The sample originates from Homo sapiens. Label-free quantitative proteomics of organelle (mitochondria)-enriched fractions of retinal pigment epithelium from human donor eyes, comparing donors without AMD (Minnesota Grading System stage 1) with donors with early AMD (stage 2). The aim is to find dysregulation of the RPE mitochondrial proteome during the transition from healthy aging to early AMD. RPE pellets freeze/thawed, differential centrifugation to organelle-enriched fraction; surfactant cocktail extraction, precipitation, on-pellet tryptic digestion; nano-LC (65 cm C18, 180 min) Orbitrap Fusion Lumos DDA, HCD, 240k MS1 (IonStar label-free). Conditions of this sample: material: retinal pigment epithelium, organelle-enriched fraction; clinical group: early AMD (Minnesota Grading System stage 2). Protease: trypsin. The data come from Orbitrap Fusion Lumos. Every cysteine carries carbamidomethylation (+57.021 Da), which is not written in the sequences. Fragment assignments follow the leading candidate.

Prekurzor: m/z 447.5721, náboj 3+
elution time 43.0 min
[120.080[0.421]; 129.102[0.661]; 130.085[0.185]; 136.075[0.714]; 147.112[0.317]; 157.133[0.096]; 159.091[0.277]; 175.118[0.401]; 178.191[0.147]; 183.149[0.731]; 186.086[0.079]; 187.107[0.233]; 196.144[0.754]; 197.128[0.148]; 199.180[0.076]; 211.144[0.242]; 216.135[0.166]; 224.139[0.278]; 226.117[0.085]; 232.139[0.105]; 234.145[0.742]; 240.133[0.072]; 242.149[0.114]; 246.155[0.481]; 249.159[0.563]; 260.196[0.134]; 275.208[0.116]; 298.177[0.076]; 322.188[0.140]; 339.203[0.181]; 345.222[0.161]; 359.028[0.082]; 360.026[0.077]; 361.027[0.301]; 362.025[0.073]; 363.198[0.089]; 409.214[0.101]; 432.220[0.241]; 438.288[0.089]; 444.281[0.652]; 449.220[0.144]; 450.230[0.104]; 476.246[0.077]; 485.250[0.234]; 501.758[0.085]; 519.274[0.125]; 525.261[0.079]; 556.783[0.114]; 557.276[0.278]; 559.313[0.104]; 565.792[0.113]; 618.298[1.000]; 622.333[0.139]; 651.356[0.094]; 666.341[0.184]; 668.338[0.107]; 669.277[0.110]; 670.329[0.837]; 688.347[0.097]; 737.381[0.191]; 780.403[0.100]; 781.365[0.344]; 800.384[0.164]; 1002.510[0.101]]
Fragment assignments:
| m/z | ion |
|---|---|
| 147.112 | y1 |
| 234.145 | y2 |
| 444.281 | y4 |
| 559.313 | y5 |
| 688.347 | y6 |
| 1002.510 | y9 |
| 501.758 | y9^2 |
| 565.792 | y10^2 |
| 622.333 | y11^2 |
| 211.144 | b2 |
| 339.203 | b3 |
| 525.261 | b5 |
| 449.220 | b8^2 |
| 129.102 | y1-H2O |
| 130.085 | y1-NH3 |
| 216.135 | y2-H2O |
| 670.329 | y6-H2O |
| 556.783 | y10-H2O^2 |
| 557.276 | y10-NH3^2 |
| 183.149 | a2 |
| 298.177 | int PIS |
Suggested sequence: PLQADKEDPISK
Match confidence: 99%
Alternatives: none close
Elemental formula: C58H97N15O21
Precursor error: -2.9 ppm
Cleavages seen: 9 of 11
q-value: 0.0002
Protein match: Retinoid isomerohydrolase (RPE65, Q16518)
Neutral mass: 1339.694 Da
Peptide ends: one end was not made by the enzyme
Residues the ladder does not order: A4-D5, P9-I10